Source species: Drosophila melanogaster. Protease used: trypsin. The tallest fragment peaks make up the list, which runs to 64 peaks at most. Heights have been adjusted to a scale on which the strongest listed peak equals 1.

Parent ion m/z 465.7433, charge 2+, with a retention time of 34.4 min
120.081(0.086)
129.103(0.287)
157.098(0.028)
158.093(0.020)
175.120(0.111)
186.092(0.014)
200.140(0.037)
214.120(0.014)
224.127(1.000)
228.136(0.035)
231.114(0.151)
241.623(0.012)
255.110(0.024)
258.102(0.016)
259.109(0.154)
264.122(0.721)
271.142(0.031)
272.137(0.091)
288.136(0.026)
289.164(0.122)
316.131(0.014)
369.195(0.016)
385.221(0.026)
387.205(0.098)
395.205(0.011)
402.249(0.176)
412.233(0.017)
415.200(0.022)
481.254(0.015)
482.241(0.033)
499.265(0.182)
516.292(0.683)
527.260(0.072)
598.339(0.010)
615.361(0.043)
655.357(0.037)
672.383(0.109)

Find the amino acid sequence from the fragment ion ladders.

The precursor ion at m/z 465.7433 carries charge 2+, so its neutral mass is 929.472 Da.

Starting from water plus a proton (19.018), the y series reads from the C-terminus:
y1 175.120: +156.102 = R
y2 289.164: +114.044 = N
y3 402.249: +113.085 = L/I
y4 516.292: +114.043 = N
y5 615.361: +99.069 = V
y6 672.383: +57.022 = G
Last y -> MH+ (whole peptide): 258.10 = a mass that would fit E + E

b ions: N-terminus first, starting mass one proton (1.007):
b2 259.109: +258.102 = a mass that would fit E + E
b3 316.131: +57.022 = G
b4 415.200: +99.069 = V

These steps get as far as [258.102 Da]GVNLNR, leaving the gaps open. I and L are not distinguished.

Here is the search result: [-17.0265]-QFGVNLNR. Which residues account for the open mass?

- [-17.0265]-QF: calculated 258.100, observed 258.102
The peptide's calculated mass is 929.472 Da.

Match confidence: 99%
What each peak is:
516.292  y4
129.103  GV-CO internal
499.265  y4-NH3
402.249  y3
259.109  b2
231.114  a2
289.164  y2
175.120  y1
672.383  y6
387.205  a4
272.137  y2-NH3
120.081  imm. F
615.361  y5
200.140  NL-CO internal
655.357  y6-NH3
228.136  NL internal
271.142  GVN internal
157.098  GV internal
288.136  a3
385.221  y3-NH3
415.200  b4
158.093  y1-NH3
316.131  b3
214.120  VN internal
598.339  y5-NH3